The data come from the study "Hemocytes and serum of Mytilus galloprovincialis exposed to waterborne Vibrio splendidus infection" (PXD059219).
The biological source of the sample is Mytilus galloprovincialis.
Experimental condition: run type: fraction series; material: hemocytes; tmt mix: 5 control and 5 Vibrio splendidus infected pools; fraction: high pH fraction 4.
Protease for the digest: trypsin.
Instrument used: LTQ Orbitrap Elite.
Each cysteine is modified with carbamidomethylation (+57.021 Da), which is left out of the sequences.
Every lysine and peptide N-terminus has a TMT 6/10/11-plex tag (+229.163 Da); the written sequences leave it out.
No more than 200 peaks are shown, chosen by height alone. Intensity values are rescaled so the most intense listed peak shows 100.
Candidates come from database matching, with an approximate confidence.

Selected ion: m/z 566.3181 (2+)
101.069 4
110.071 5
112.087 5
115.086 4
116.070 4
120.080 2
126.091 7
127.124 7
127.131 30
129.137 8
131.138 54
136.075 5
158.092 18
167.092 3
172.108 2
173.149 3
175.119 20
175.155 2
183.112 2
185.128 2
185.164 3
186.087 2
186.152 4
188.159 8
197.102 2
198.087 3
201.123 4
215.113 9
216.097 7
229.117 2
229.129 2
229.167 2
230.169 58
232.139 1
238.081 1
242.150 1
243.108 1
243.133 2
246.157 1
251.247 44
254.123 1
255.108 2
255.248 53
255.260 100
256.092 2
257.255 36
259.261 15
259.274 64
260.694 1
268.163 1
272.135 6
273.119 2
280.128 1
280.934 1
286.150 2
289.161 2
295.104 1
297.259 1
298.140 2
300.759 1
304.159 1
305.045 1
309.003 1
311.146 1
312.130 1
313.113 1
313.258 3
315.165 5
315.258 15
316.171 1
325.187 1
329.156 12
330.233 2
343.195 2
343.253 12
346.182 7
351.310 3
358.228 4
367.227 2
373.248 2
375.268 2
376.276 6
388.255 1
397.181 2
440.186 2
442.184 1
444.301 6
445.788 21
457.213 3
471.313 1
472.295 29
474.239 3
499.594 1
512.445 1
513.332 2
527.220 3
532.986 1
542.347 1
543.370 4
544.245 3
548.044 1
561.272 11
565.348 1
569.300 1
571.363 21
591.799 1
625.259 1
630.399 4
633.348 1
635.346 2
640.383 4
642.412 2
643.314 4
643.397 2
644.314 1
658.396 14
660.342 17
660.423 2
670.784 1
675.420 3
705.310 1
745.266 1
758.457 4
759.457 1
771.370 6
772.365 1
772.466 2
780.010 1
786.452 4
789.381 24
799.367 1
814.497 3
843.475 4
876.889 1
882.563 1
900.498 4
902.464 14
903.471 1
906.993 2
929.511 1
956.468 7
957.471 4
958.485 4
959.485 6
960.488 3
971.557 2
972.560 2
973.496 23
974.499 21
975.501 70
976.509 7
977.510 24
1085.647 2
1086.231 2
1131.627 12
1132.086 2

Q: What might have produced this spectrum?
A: IEVSQGGGR (prob. 0.99)

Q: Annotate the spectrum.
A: 101.069 = immonium Q, 112.087 = immonium R-NH3, 127.124 = reporter, 127.131 = reporter, 129.137 = reporter, 131.138 = reporter, 158.092 = y1-NH3, 175.119 = y1, 215.113 = y2-NH3, 230.169 = whole tag, 232.139 = y2, 243.108 = internal QGG, 255.108 = internal SQG-H2O, 272.135 = y3-NH3, 273.119 = internal SQG, 289.161 = y3, 315.165 = internal VSQ, 315.258 = a1, 316.171 = internal VSQ isotope, 329.156 = y4-NH3, 343.253 = b1, 346.182 = y4, 444.301 = a2, 457.213 = y5-NH3, 472.295 = b2, 474.239 = y5, 543.370 = a3, 544.245 = y6-NH3, 561.272 = y6, 571.363 = b3, 630.399 = a4, 640.383 = b4-H2O, 643.314 = y7-NH3, 644.314 = y7-NH3 isotope, 658.396 = b4, 660.342 = y7, 758.457 = a5, 759.457 = a5 isotope, 771.370 = y8-H2O, 786.452 = b5, 789.381 = y8, 843.475 = b6, 900.498 = b7, 1131.627 = prec

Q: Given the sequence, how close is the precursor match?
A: By calculation the m/z is 566.3196, which means an error of -2.7 ppm.

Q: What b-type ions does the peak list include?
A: b1, b2, b3, b4, b5, b6 and b7.

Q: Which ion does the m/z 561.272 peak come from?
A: Assignment for m/z 561.272: y6, i.e. the last 6 residues (SQGGGR), charge 1+.

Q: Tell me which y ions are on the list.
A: y1, y2, y3, y4, y5, y6, y7 and y8.